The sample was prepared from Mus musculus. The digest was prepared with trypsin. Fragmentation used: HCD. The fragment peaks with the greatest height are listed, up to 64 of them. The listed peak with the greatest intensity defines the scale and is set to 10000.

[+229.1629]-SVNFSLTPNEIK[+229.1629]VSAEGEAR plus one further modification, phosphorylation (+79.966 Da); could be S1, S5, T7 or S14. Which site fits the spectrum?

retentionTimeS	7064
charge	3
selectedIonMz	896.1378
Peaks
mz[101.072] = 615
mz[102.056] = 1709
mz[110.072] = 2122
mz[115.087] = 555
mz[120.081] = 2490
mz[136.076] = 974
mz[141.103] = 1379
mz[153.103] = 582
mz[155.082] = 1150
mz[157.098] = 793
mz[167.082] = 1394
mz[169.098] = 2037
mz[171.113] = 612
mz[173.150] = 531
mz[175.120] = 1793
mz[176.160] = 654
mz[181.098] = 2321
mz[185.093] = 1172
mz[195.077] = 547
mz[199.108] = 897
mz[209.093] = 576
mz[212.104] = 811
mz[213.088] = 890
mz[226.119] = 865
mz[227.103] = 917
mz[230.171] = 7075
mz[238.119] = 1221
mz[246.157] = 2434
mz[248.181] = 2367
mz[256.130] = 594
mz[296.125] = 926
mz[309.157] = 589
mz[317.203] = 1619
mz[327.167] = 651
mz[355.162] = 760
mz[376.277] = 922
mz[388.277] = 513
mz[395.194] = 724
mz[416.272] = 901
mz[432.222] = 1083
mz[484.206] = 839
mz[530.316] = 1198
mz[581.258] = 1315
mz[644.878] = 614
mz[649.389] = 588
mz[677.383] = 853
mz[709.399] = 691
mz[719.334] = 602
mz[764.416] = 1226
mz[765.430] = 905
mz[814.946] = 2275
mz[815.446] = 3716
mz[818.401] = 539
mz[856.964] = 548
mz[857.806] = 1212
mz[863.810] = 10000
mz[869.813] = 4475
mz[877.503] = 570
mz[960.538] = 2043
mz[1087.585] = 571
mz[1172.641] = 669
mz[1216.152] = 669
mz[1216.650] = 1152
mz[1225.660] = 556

Checked against b5 at 764.416 and b6 at 877.503: T7 fits, no fit for S5. The observation of b1 at 317.203, b3 at 530.316 and b5 at 764.416 is consistent with T7 and inconsistent with S1. Ion(s) y10^2 at 644.878, y11^2 at 709.399 and y13^2 at 814.946: match for T7, no match for S14. Modified at T7: [+229.1629]-SVNFSLT[+79.9663]PNEIK[+229.1629]VSAEGEAR.

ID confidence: 99%
Interpreted peaks:
| m/z | ion |
|---|---|
| 102.056 | E immonium |
| 120.081 | F immonium |
| 175.120 | y1 |
| 230.171 | whole tag |
| 246.157 | y2 |
| 317.203 | b1 |
| 388.277 | a2 |
| 416.272 | b2 |
| 432.222 | y4 |
| 530.316 | b3 |
| 644.878 | y10^2 |
| 649.389 | a4 |
| 677.383 | b4 |
| 709.399 | y11^2 |
| 719.334 | y7 |
| 764.416 | b5 |
| 814.946 | y13^2 |
| 815.446 | y13^2 13C |
| 818.401 | y8 |
| 877.503 | b6 |
| 960.538 | b7-H3PO4 |